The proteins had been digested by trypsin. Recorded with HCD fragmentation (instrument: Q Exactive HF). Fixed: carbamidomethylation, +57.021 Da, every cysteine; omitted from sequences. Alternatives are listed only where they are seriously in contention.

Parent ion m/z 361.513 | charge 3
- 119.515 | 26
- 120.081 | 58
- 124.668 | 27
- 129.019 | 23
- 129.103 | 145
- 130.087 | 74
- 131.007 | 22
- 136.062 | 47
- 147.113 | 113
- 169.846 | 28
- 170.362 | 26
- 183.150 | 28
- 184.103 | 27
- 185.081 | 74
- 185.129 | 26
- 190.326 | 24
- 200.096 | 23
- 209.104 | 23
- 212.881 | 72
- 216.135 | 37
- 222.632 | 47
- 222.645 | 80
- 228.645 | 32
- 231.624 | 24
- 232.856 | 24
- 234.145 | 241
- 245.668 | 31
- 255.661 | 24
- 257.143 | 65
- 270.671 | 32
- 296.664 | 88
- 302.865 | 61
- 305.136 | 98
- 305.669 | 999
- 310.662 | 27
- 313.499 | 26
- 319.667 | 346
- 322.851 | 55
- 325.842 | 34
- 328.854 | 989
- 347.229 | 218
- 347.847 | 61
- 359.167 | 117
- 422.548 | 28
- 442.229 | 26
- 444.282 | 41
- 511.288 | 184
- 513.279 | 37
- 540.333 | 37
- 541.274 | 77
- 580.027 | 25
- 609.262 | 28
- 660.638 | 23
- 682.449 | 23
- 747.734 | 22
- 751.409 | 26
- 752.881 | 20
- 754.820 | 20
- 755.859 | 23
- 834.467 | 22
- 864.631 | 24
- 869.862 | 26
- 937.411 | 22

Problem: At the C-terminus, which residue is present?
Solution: That is lysine (K).

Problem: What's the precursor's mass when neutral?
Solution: Using (m/z − 1.00728) × 3, the mass is 1081.517 Da.

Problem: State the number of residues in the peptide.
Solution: Peptide length = 9 residues.

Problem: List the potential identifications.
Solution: SRDLS(+79.97)PISK
Confidence: 0.98
Competing matches: none close

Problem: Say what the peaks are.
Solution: 147.113 y1; 234.145 y2; 347.229 y3; 444.282 y4; 222.645 y4^2; 359.167 b3; 129.103 y1-18; 130.087 y1-17; 216.135 y2-18; 541.274 b5-98; 319.667 b6-98^2; 751.409 b7-98; 328.854 precursor-98^3

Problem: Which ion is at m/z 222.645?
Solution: m/z 222.645: y4^2, the last 4 residues (PISK), charge 2+.